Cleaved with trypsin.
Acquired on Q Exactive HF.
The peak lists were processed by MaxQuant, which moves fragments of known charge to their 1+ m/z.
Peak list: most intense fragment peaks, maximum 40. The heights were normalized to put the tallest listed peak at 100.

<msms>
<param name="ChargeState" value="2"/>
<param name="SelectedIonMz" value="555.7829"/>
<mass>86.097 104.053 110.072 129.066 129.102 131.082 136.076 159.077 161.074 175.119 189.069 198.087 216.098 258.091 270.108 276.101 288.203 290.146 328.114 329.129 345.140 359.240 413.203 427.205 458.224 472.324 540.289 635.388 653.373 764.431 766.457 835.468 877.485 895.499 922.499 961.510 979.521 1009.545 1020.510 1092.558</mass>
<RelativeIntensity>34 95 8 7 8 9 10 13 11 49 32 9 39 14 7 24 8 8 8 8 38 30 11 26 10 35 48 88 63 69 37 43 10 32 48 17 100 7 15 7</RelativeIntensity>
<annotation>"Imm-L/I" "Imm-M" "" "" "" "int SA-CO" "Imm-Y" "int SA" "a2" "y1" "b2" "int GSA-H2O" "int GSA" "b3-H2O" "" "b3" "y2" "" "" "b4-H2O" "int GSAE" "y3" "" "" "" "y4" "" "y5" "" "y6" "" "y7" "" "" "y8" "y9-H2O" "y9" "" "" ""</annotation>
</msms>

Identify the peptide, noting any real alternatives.
MGSAEYIAIR (confidence 99%)